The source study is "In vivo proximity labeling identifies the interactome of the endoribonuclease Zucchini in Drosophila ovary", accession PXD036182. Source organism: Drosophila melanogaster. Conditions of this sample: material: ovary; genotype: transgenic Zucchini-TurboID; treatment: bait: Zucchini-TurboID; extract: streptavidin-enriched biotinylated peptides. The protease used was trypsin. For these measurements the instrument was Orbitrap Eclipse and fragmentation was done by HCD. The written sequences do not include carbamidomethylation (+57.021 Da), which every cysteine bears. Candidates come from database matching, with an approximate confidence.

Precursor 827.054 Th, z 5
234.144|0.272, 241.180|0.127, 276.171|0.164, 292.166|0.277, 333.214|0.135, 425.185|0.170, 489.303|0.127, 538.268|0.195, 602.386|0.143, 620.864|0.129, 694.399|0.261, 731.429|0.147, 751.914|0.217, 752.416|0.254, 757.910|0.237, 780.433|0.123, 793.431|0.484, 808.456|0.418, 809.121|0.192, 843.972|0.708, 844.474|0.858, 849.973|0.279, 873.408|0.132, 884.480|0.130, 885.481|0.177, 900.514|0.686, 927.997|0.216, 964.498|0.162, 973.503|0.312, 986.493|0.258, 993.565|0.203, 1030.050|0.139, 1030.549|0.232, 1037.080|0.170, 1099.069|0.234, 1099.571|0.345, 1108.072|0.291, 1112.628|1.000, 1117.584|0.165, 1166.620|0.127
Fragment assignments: y2 (234.14), y3 (333.21), y5 (489.30), y6 (602.39), y7 (731.43), y11 (1112.63), y12^2 (620.86), y13^2 (694.40), y14^2 (751.91), y15^2 (808.46), y16^2 (843.97), y17^2 (900.51), y19^2 (993.57), y20^2 (1037.08), b2 (292.17), b13^2 (757.91), b14^2 (793.43), b15^2 (849.97), b17^2 (973.50), b18^2 (1030.05), b21^2 (1166.62), b16-H2O^2 (884.48), b20-H2O^2 (1108.07), int(FK) (276.17), y14^2+i (752.42), y16^2+i (844.47), b18^2+i (1030.55)
Peptide: YKPNLSEEKAIQLAISCLSSVLAIDFKPNGIEIGVVSK, 99%
Modified residues: only the fixed ones
Elemental formula: C186H308N46O57S
Calculated monoisotopic mass: 4130.2337 Da
Explained intensity: 77%
Backbone bonds with an ion: 19 of 37
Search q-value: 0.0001
Protein match: Proteasome subunit alpha type-6 (Prosalpha1, Q9XZJ4)